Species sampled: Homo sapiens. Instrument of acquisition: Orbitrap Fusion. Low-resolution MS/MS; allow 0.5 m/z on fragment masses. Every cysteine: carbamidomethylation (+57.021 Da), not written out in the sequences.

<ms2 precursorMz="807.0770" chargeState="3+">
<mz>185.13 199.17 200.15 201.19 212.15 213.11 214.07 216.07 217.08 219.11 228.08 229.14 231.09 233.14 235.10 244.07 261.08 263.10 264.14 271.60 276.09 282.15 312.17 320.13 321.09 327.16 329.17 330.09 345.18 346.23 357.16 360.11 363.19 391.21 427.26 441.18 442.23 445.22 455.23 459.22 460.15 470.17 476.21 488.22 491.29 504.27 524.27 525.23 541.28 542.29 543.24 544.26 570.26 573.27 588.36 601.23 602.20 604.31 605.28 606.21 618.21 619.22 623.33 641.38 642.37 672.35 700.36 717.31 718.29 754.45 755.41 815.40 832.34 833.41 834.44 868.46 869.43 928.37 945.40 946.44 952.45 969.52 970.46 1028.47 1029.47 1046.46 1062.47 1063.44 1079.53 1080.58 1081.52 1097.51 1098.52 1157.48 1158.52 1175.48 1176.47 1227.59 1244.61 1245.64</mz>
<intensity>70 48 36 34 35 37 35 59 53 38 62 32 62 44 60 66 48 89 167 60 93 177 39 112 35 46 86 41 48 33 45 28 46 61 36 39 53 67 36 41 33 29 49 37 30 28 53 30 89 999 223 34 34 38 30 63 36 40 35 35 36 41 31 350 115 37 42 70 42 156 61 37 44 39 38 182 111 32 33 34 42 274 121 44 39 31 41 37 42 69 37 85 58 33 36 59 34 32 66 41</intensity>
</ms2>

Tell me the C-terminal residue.
Arginine (R)

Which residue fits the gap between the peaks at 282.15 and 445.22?
It works out to 163.07, which fits tyrosine (Y) (residue mass 163.06).

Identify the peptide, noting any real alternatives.
FDGALNVDLTEFQTNLVPYPR[Label:13C(6)15N(4)] (0.99)

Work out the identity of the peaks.
y1 at 185.13 | y2 at 282.15 | y3 at 445.22 | y4 at 542.29 | y5 at 641.38 | y6 at 754.45 | y7 at 868.46 | y8 at 969.52 | y9 at 1097.51 | y10 at 1244.61 | b2 at 263.10 | b3 at 320.13 | b4 at 391.21 | b5 at 504.27 | b6 at 618.21 | b7 at 717.31 | b8 at 832.34 | b9 at 945.40 | b10 at 1046.46 | b11 at 1175.48 | y2-18 at 264.14 | y8-17 at 952.45 | y9-17 at 1080.58 | b6-17 at 601.23 | a2 at 235.10 | y4 isotope at 543.24 | y5 isotope at 642.37 | b7 isotope at 718.29 | y6 isotope at 755.41 | y7 isotope at 869.43 | y8 isotope at 970.46 | y9-17 isotope at 1081.52 | y9 isotope at 1098.52 | b11 isotope at 1176.47 | y10 isotope at 1245.64

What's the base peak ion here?
m/z 542.29 = y4; the last 4 residues (PYPR), charge 1+.

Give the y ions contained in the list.
y1, y2, y3, y4, y5, y6, y7, y8, y9 and y10.